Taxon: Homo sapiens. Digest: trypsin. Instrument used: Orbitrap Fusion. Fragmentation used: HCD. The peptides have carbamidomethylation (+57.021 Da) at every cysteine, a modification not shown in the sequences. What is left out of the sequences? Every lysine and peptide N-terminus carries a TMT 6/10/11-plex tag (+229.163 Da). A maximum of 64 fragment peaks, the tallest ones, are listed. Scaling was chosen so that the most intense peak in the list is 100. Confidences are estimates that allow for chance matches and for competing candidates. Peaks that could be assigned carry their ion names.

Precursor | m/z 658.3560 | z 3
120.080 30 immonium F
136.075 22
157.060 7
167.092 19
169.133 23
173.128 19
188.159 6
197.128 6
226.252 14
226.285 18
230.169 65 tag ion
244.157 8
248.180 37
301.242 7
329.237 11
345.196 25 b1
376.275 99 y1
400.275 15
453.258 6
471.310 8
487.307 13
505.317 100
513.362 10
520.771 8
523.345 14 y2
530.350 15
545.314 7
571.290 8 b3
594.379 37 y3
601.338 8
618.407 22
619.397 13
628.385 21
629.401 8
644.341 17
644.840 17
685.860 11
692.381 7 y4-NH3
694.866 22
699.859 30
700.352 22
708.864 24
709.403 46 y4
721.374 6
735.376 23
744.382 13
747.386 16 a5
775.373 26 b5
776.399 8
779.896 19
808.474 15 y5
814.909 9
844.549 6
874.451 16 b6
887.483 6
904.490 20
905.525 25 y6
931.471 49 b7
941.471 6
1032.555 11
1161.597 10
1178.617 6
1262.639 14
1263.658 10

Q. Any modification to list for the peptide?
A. Reportable modification: yes; deamidation on N11.

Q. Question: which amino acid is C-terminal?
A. K (lysine).

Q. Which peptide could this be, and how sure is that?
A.
1. DPEGFVGHPVN(+0.98)AFK (0.99)